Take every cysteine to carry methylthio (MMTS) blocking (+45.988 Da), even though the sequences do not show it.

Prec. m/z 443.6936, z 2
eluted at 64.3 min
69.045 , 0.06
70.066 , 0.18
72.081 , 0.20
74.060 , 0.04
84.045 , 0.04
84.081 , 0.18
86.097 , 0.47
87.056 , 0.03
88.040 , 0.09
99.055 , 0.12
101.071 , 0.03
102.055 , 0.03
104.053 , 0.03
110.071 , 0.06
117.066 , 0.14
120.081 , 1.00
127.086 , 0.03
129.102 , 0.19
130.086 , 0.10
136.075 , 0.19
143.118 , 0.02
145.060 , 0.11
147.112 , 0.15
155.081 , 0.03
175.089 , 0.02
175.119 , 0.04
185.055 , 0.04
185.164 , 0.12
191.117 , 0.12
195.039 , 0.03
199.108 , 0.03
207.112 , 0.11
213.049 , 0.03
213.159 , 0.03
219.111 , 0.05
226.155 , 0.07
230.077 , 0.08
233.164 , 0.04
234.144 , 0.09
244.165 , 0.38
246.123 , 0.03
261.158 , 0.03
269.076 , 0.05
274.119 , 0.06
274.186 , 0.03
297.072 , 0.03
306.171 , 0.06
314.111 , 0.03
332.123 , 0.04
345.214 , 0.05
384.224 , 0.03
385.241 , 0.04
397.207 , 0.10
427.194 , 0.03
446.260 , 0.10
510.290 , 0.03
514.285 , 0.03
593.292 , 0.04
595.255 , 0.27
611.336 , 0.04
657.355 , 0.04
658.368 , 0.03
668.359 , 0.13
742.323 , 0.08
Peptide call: GSFCTTPK 99%
Modifications: only the fixed ones; Elemental formula: C37H59N9O12S2; Theoretical neutral mass: 885.3725 Da; Precursor mass error: +0.2 ppm; Intensity explained: 52%; Bonds covered: 6 of 7; Species: Saccharomyces cerevisiae; Measured neutral mass: 885.373 Da; Order not shown by the fragments: G1-S2
Annotation:
70.066 → immonium P
74.060 → immonium T
84.081 → immonium K-NH3
117.066 → a(2)+
120.081 → immonium F
129.102 → y(1)-H2O+
130.086 → y(1)-NH3+
145.060 → b(2)+
147.112 → y(1)+
199.108 → internal-TP
226.155 → y(2)-H2O+
244.165 → y(2)+
269.076 → internal-FC-CO
274.119 → b(3)-H2O+
297.072 → internal-FC
345.214 → y(3)+
446.260 → y(4)+
595.255 → y(5)+
742.323 → y(6)+

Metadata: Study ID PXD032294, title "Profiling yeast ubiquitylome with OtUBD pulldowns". The sample originates from Saccharomyces cerevisiae. Experimental condition: material: whole cell lysate, affinity pulldown eluate; medium: YPD; time: mid-exponential phase. Protein digestion was performed with trypsin. The instrument used was Q Exactive.